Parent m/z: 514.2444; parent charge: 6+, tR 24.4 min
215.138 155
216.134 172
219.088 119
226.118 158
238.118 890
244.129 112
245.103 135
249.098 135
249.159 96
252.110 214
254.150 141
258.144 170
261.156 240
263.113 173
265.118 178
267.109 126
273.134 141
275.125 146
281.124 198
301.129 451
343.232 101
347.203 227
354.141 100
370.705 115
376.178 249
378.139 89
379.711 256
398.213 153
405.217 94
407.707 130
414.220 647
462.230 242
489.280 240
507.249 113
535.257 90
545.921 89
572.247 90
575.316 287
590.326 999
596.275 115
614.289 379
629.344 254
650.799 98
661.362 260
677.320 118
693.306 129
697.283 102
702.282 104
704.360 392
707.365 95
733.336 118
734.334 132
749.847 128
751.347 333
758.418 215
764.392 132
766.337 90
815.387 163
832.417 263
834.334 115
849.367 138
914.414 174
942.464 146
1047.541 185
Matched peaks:
  261.156 y2+
  398.213 y3+
  614.289 y5+
  751.347 y6+
  376.178 y6++
  914.414 y7+
  507.249 y8++
  650.799 y11++
  766.337 y21+++
  215.138 b2+
  244.129 y2-NH3+
  596.275 y5-H2O+
  733.336 y6-H2O+
  849.367 y15-NH3++
  254.150 b3-H2O+
  252.110 internal GGH
  258.144 internal TGV
  354.141 internal HSE
First choice: LTGVIYHHGVSSDGGHYTADVYHSEHNK, 0.90
Elemental formula: C135H194N40O44; Monoisotopic mass: 3079.4173 Da; Taxon: Saccharomyces cerevisiae; Order not fixed by the main ion series: L1-T2, G3-H7, H8-Y17, T18-D20, S24-E25, N27-K28

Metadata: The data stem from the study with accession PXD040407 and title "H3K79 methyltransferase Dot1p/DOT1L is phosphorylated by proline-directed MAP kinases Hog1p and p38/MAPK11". Organism(s): Saccharomyces cerevisiae. The study maps sites on the H3K79 methyltransferase Dot1p that are phosphorylated by the MAP kinase Hog1p, using in vitro kinase assays with dead-kinase controls (Hog1p-K52R, Hog1p-D144A) to rule out co-purified kinases. This entry holds one run: Dot1p purified from a yeast hog1 slt2 double-knockout strain. The sample: material: purified Dot1p protein (gel band). The digestion used trypsin. Spectra were acquired on Q Exactive HF.